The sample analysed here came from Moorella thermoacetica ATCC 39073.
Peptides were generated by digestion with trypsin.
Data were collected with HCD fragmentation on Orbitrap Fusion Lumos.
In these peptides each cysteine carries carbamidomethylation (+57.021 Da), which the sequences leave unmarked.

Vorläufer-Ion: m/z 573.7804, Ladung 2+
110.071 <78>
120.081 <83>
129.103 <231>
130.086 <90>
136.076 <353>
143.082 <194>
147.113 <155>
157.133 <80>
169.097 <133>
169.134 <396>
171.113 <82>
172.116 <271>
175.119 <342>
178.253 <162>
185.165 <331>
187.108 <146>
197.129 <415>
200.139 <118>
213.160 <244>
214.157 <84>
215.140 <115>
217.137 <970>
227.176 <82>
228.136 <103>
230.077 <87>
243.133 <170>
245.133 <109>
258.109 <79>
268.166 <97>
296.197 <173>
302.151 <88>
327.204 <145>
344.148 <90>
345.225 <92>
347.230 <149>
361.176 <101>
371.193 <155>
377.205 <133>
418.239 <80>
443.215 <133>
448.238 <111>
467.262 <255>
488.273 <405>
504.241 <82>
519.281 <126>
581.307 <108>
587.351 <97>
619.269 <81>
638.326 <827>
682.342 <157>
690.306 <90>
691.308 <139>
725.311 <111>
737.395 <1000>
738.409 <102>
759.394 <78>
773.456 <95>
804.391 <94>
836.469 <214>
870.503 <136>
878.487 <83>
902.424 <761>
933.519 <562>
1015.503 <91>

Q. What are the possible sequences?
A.
* MIGYYAATEK (confidence 0.99)

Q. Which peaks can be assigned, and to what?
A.
* 147.113 = y1
* 377.205 = y3
* 448.238 = y4
* 519.281 = y5
* 682.342 = y6
* 902.424 = y8
* 1015.503 = y9
* 245.133 = b2
* 302.151 = b3
* 129.103 = y1-H2O
* 130.086 = y1-NH3
* 217.137 = a2
* 136.076 = Imm-Y